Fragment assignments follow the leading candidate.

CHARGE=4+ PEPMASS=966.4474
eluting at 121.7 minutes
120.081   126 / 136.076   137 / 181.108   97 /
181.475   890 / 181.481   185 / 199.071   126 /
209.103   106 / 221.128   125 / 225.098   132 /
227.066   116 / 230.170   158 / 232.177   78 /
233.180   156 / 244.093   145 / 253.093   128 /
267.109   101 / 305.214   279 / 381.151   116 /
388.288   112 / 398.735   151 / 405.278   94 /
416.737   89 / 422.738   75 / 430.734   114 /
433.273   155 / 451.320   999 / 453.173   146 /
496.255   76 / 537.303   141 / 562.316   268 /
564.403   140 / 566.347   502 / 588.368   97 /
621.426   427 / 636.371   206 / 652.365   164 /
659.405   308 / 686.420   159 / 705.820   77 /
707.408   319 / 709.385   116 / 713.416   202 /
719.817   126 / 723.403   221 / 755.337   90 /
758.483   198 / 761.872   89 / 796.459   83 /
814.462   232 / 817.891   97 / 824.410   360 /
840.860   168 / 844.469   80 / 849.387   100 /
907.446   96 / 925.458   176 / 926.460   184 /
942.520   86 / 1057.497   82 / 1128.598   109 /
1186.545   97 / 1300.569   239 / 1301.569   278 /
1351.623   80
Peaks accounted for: 451.320 is y1 | 564.403 is y2 | 621.426 is y3 | 758.483 is y4 | 433.273 is b1 | 562.316 is b2 | 709.385 is b3 | 824.410 is b4 | 925.458 is b5 | 1300.569 is b8 | 840.860 is b12²⁺ | 1128.598 is y8-CH4SO | 907.446 is b5-H2O | 405.278 is a1 | 244.093 is internal AGD | 381.151 is internal DHAG | 453.173 is internal EDHA | 120.081 is Imm-F | 136.076 is Imm-Y | 305.214 is intact tag | 926.460 is b5 13C | 1301.569 is b8 13C
Rank 1: [+304.2071]-QEFDTMEDHAGDYTLLQDQEGDM[+15.9949]DHGLK[+304.2071]
Confidence: 0.90
Mods: a TMTpro tag on the N-terminus, oxidation on M23 and a TMTpro tag on K28
Chemical formula: C151[13C]14H250N38[15N]4O60S2
Theoretical neutral mass: 3861.7595 Da
Precursor error: +0.3 ppm
Intensity explained: 43%
Cleavages seen: 11 of 27
Species: Mus musculus
Observed mass: 3861.760 Da
Residues the ladder does not order: M6-D8, H9-D12, Y13-D24

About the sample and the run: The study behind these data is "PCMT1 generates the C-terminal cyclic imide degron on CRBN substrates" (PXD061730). The study's record names Homo sapiens and Mus musculus. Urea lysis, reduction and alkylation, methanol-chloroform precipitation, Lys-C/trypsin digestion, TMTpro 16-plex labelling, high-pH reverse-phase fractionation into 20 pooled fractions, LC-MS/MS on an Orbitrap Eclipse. Proteins were subjected to digestion with trypsin. Acquisition details: instrument Orbitrap Eclipse, fragmentation HCD.